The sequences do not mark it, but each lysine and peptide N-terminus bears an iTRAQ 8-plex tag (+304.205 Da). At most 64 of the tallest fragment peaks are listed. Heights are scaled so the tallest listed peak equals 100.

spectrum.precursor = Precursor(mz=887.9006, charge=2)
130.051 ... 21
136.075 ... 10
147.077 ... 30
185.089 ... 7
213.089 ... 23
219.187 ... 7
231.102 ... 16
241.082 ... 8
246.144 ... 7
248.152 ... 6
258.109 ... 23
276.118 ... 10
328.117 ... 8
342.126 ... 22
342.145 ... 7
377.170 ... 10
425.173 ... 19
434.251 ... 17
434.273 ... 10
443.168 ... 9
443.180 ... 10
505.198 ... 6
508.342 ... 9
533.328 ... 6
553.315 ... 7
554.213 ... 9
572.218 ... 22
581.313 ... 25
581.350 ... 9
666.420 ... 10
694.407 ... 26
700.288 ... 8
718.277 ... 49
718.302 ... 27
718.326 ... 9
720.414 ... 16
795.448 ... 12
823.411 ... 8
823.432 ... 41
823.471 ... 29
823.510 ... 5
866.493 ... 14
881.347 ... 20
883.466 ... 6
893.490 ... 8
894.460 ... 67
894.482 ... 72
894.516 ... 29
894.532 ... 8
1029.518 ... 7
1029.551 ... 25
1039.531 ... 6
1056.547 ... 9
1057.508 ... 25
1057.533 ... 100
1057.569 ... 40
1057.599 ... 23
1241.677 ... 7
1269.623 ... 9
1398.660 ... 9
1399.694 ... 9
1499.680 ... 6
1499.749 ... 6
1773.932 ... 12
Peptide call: EFLEAYPDETEQ, 0.99
Monoisotopic mass: 1773.8252 Da
Bond coverage: 10 of 11
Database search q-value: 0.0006
Neutral mass: 1773.787 Da
Fragment annotation: b6 (1057.533), b5 (894.482), y6 (718.277), b4 (823.432), y1 (147.077), b3 (694.407), a6 (1029.551), b2 (581.313), y2-H2O (258.109), int(PDETE) (572.218), int(PDE) (342.126), y1-NH3 (130.051), y7 (881.347), b1 (434.251), a4 (795.448), y3 (377.170), a3 (666.420), immonium Y (136.075), y2 (276.118), b9 (1398.660), b8 (1269.623), y6-H2O (700.288), a2 (553.315), b6-H2O (1039.531), b10 (1499.749)

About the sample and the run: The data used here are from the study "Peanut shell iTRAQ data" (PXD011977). Sample organism: Arachis hypogaea. Recorded for this sample: run type: fraction series; material: shell; extract: high-pH reversed-phase peptide fraction; itraq channels: mixed treatment conditions. The digest was prepared with trypsin. The experiment used TripleTOF 5600 as its mass spectrometer.